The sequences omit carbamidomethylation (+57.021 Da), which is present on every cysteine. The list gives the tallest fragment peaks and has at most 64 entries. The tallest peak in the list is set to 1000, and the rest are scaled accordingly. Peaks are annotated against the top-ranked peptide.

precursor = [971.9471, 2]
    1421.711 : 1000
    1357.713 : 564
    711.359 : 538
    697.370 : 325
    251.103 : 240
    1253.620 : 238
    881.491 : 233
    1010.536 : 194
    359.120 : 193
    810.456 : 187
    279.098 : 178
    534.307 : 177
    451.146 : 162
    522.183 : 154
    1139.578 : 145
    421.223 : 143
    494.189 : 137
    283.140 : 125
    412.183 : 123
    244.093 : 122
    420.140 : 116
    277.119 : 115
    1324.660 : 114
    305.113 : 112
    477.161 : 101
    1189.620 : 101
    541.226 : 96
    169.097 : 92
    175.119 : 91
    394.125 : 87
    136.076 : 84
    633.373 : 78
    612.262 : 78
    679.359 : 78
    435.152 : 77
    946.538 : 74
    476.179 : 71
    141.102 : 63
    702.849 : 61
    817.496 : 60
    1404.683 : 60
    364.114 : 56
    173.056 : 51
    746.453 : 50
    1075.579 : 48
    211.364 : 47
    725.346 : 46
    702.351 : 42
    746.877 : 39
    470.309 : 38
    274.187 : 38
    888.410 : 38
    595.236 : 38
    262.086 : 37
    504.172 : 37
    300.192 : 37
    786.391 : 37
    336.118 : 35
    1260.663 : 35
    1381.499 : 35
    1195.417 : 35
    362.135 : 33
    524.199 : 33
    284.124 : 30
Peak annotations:
ion	m/z
y12	1421.711
y12-CH4SO	1357.713
y12^2+	711.359
y5	697.370
a2	251.103
y10	1253.620
y7	881.491
y8	1010.536
y6	810.456
b2	279.098
y4	534.307
b4	451.146
b5	522.183
y9	1139.578
y3	421.223
a5	494.189
int(PAN)	283.140
int(PANE)	412.183
int(NE)	244.093
y11	1324.660
y10-CH4SO	1189.620
int(PANEE)	541.226
int(AP)	169.097
y1	175.119
b3	394.125
Y immonium	136.076
y5-CH4SO	633.373
int(PANEEA)	612.262
y12-CH4SO^2+	679.359
y8-CH4SO	946.538
int(AP-CO)	141.102
y12-NH3^2+	702.849
y7-CH4SO	817.496
y12-NH3	1404.683
int(DG)	173.056
y6-CH4SO	746.453
y9-CH4SO	1075.579
y12-H2O^2+	702.351
y13^2+	746.877
y4-CH4SO	470.309
y2	274.187
b5-H2O	504.172
int(YDG)	336.118
y11-CH4SO	1260.663
ID: DYDGAPANEEALYIM(+15.99)VR (confidence 0.99)
PTMs: oxidation on M15
Formula: C84H127N21O30S
Backbone bonds with an ion: 15 of 16
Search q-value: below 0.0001
Protein match: Outer membrane protein assembly factor BamD (bamD, Q0KBQ3)
Location: 217-233
Organism: Cupriavidus necator
Neutral mass: 1941.880 Da
Order taken from the database: D1-Y2

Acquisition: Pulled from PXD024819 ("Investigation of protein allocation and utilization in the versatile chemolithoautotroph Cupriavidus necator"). Derived from Cupriavidus necator H16. The sample: strain: H16 (DSM 428); genome: GCA_000009285.2; material: whole cells; setting: chemostat steady state; medium: minimal medium, ammonium limitation (fructose carbon source); dilution rate: 0.20 per hour. Cleaved with trypsin. Peptides were fragmented with HCD and the spectra were recorded on Q Exactive HF.